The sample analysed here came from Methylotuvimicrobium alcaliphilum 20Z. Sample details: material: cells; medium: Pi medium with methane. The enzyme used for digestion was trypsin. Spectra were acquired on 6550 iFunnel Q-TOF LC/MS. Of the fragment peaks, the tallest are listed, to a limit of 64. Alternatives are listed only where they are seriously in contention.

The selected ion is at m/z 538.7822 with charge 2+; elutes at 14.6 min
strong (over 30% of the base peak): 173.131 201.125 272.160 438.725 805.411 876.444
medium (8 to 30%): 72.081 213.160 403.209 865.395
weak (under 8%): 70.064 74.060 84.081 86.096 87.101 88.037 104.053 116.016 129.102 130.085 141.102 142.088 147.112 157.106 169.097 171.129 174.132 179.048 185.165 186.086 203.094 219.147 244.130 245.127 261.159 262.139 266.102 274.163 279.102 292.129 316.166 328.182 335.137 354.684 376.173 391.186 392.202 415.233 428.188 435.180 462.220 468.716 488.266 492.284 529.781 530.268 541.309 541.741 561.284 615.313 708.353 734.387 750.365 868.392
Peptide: TVAPFVAEDK
How sure: near certain
Lower-ranked matches: nothing close
Monoisotopic mass: 1075.5550 Da
Share of listed intensity explained: 82%
Precursor neutral mass: 1075.550 Da
Cleavage: one end was not made by the enzyme
Order not shown by the fragments: none
Identified fragments: 70.06 = imm. P, 72.08 = imm. V, 74.06 = a1, 84.08 = imm. K-17, 129.10 = y1-18, 130.09 = y1-17, 141.10 = int(AP-28), 147.11 = y1, 169.10 = int(AP), 173.13 = a2, 174.13 = a2 iso1, 201.13 = b2, 244.13 = y2-18, 245.13 = int(PF), 262.14 = y2, 272.16 = b3, 316.17 = int(APF), 354.68 = y6(2+), 391.19 = y3, 403.21 = y7(2+), 415.23 = int(VAPF), 438.73 = y8(2+), 462.22 = y4, 488.27 = y9(2+), 529.78 = precursor-18(2+), 530.27 = precursor-17(2+), 561.28 = y5, 708.35 = y6, 805.41 = y7, 876.44 = y8